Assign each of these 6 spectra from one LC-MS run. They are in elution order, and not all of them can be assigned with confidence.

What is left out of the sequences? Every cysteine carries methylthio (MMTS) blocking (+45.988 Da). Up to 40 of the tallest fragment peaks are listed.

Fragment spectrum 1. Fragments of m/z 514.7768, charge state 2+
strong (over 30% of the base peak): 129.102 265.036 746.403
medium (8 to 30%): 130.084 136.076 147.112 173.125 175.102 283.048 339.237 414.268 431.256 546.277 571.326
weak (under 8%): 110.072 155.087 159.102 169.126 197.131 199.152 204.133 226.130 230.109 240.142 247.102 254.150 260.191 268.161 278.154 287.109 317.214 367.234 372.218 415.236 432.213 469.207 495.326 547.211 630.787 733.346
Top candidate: KEEAPPVMK [90%]
Molecular formula: C45H77N11O14S
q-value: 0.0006
Peaks accounted for: 129.10: y1-H2O, 147.11: y1, 278.15: y2, 571.33: y5

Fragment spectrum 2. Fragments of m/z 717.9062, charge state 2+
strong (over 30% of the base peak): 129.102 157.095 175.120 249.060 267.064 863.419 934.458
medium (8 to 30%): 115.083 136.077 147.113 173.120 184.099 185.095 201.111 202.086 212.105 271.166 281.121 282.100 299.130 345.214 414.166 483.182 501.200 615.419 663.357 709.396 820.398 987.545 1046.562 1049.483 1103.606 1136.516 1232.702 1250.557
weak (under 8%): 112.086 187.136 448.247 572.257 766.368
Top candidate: KYRENELLTLR [90%]
Molecular formula: C63H107N19O19
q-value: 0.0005
Peaks accounted for: 112.09: Imm-R-NH3, 136.08: Imm-Y, 175.12: y1, 615.42: y5, 709.40: prec-NH3^2, 820.40: b6, 987.55: y8, 1046.56: b8

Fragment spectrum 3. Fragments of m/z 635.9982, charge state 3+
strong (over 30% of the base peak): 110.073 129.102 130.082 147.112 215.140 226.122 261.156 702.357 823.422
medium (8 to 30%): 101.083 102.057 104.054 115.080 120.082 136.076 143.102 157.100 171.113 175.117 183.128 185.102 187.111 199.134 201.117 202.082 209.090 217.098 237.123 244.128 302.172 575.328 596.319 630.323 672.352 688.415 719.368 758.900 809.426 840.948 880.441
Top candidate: RFVATIMSERPDLENK [90%]
Molecular formula: C82H136N24O26S
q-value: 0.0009
Peaks accounted for: 104.05: Imm-M, 120.08: Imm-F, 129.10: y1-H2O, 147.11: y1, 244.13: y2-NH3, 261.16: y2, 575.33: b5, 596.32: b10^2, 630.32: prec-NH3^3, 688.42: b6, 702.36: b12^2, 758.90: b13^2, 823.42: b14^2, 880.44: b15^2

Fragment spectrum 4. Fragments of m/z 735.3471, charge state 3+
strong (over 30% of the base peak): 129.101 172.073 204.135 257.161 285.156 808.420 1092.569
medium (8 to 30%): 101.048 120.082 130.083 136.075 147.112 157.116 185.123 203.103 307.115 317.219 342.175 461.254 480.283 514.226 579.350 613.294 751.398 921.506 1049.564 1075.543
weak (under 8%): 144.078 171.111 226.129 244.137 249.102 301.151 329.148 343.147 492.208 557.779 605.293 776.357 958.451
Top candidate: TEDKASEDELKTFDSDFVK [60%]
Peaks accounted for: 120.08: Imm-F, 129.10: y1-H2O, 147.11: y1, 203.10: a2, 958.45: y8

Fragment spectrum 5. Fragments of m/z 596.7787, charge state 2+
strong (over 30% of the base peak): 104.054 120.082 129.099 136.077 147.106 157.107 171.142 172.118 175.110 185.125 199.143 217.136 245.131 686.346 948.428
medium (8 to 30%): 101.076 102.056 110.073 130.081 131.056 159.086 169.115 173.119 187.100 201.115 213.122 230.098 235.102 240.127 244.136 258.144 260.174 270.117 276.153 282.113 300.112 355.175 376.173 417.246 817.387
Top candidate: MLMMPGDIER [90%]
Molecular formula: C49H85N13O15S3
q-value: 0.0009
Peaks accounted for: 102.06: Imm-E, 104.05: Imm-M, 157.11: y1-H2O, 217.14: a2, 245.13: b2, 376.17: b3, 417.25: y3, 686.35: y6, 817.39: y7, 948.43: y8

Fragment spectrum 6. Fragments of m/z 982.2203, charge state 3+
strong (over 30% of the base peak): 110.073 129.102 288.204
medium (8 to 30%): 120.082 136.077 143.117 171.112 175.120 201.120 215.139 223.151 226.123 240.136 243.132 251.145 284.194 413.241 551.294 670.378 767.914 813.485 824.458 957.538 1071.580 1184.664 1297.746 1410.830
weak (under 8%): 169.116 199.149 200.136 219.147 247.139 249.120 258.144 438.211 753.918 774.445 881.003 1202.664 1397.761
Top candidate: GIIEKENSLISNVHILLNGSPVTLDIR [99%]
Molecular formula: C130H222N36O41
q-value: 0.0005
Peaks accounted for: 110.07: Imm-H, 143.12: a2, 171.11: b2, 175.12: y1, 215.14: internal TL, 240.14: internal EK-H2O, 243.13: internal IE, 258.14: internal EK, 284.19: b3, 288.20: y2, 413.24: b4, 438.21: internal SNVH, 670.38: b6, 767.91: b14^2, 774.45: y14^2, 813.49: y7, 824.46: b15^2, 881.00: b16^2, 957.54: y9, 1071.58: y10, 1184.66: b11, 1202.66: y22^2, 1297.75: y12, 1397.76: b13, 1410.83: y13

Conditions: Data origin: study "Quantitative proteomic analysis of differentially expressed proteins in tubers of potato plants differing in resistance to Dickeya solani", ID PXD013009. Origin (species): Solanum tuberosum. Lyophilized tuber tissue solubilized in ammonium bicarbonate/SDS, acetone precipitated, Lys-C and trypsin digested; nanoACQUITY BEH C18 nano-LC (5-35% acetonitrile, 180 min) coupled to Q Exactive, data-dependent MS/MS. The sample: material: tuber tissue. Digestion was done with trypsin. Recorded on Q Exactive.